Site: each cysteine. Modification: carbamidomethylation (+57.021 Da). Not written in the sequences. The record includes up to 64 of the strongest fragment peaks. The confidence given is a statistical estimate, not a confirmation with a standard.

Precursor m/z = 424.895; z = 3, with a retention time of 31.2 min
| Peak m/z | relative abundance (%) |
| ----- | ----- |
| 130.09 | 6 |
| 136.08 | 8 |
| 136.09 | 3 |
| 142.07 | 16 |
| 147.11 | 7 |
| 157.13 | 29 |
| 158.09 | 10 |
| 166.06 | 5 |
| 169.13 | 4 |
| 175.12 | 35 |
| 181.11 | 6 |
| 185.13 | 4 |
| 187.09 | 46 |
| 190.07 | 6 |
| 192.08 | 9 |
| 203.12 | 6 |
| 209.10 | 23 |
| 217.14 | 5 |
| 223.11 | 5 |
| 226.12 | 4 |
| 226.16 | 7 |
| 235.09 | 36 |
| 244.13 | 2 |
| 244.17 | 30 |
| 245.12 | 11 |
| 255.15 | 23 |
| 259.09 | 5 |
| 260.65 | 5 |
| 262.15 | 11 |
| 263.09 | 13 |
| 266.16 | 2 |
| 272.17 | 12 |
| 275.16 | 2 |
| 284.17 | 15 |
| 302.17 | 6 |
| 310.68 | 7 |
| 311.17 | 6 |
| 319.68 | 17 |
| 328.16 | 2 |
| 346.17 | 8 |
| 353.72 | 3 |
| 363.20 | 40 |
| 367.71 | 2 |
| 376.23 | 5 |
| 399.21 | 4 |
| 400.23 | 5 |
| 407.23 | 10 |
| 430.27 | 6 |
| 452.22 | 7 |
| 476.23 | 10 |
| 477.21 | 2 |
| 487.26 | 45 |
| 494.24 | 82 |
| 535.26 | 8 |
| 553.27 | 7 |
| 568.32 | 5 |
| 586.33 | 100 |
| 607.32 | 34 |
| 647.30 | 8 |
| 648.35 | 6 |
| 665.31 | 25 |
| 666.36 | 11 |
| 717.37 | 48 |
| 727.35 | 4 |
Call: AHKDTLIMTSR
Est. probability: 0.99
Mods: none
Molecular formula: C53H93N17O17S
Theoretical neutral mass: 1271.6656 Da
Share of listed intensity explained: 33%
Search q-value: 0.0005
From protein: D-tagatose-1,6-bisphosphate aldolase subunit gatY (KK1_011726, A0A151TEK4)
Protein's organism: Cajanus cajan
Precursor neutral mass: 1271.663 Da
Order taken from the database: A1-H2, K3-D4
Labelled peaks:
175.12,y1
262.15,y2
363.20,y3
494.24,y4
607.32,y5
209.10,b2
452.22,b4
553.27,b5
666.36,b6
158.09,y1-NH3
245.12,y2-NH3
346.17,y3-NH3
476.23,y4-H2O
477.21,y4-NH3
535.26,b5-H2O
648.35,b6-H2O
181.11,a2

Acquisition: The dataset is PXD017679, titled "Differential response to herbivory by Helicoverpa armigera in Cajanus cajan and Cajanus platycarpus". The sample was sourced from Cajanus cajan. Leaf protein extraction, FASP digestion with trypsin, C18 stage-tip cleanup, LC-MS/MS on Q Exactive HF. Sample details: material: leaf. The protease here was trypsin. The measurements were made on Q Exactive HF.